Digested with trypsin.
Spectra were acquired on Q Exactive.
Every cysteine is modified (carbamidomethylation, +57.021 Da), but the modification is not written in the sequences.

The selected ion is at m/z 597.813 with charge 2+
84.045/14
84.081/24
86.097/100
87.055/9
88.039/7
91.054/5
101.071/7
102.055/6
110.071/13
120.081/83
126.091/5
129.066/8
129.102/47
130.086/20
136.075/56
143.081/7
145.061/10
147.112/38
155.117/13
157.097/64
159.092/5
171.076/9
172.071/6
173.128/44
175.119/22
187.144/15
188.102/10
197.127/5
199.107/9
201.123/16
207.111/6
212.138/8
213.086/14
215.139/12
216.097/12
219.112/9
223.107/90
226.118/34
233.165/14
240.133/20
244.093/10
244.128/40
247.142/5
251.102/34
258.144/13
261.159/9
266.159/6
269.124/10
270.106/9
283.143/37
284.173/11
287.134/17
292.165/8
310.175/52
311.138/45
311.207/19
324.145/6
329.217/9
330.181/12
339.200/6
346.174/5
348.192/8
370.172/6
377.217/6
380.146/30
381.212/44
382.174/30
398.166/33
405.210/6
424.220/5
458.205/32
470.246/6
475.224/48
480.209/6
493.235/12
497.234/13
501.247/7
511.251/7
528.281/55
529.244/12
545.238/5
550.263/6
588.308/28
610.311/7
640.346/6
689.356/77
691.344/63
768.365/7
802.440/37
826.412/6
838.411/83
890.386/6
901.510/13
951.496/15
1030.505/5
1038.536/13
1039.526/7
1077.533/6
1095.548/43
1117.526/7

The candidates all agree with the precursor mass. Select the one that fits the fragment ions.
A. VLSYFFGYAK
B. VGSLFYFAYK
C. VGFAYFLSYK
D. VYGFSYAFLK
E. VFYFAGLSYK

B = VGSLFYFAYK.

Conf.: very high
Ion assignments:
ion	m/z
imm. K-NH3	84.08
imm. L/I	86.10
imm. F	120.08
a2	129.10
y1-NH3	130.09
imm. Y	136.08
internal GS	145.06
y1	147.11
b2	157.10
internal SL-CO	173.13
internal SL	201.12
internal FA	219.11
b3-H2O	226.12
internal LF-CO	233.17
internal GSL-H2O	240.13
b3	244.13
internal GSL	258.14
internal LF	261.16
internal FY-CO	283.14
y2-H2O	292.17
y2	310.18
internal FY	311.14
internal SLF-H2O	330.18
b4-H2O	339.20
y5^2+	346.17
internal SLF	348.19
y3	381.21
internal YFA	382.17
internal GSLF	405.21
internal LFY	424.22
internal FYF	458.21
y4-NH3	511.25
y4	528.28
internal FYFA	529.24
internal YFAY	545.24
y5	691.34
y6	838.41
y7	951.50
b9-H2O	1030.51
y8	1038.54
y9-H2O	1077.53
y9	1095.55